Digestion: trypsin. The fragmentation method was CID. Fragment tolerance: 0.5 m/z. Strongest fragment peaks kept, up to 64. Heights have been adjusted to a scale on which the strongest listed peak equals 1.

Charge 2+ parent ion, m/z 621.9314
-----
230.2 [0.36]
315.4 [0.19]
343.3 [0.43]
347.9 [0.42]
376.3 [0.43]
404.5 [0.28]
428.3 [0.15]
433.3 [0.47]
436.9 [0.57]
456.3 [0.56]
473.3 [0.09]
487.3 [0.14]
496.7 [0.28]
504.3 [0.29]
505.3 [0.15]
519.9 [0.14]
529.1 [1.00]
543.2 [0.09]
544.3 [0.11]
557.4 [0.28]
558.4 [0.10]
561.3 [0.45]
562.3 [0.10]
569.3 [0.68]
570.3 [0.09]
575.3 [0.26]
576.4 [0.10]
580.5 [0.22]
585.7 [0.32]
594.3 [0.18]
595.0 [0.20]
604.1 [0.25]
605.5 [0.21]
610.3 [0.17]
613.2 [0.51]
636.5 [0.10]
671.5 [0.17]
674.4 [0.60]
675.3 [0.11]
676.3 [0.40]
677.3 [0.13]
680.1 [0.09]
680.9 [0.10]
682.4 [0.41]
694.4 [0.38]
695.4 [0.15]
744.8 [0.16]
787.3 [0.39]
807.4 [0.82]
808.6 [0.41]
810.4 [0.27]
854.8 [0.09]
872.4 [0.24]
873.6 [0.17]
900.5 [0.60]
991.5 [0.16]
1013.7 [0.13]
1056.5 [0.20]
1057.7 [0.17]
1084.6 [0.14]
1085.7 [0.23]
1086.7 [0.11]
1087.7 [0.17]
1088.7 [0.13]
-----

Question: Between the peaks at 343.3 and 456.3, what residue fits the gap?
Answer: That is a gap of 113.0, so it matches leucine or isoleucine (L/I) (residue mass 113.1).

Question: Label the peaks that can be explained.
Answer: 569.3 = b3, 900.5 = y6, 674.4 = y4, 456.3 = b2, 613.2 = precursor-H2O²⁺, 433.3 = y2, 561.3 = y3, 343.3 = b1, 376.3 = y1, 682.4 = b4, 787.3 = y5, 810.4 = b5, 315.4 = a1, 428.3 = a2, 675.3 = y4+i, 544.3 = y3-NH3, 562.3 = y3+i, 570.3 = b3+i

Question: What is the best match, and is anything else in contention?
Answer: [TMT6plex]-ILILQGK[TMT6plex] (near certain)

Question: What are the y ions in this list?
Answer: y1, y2, y3, y4, y5 and y6.

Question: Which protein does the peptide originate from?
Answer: Metal transporter CNNM4 (CNNM4, Q6P4Q7), residues 613 to 619.

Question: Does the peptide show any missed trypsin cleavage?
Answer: No.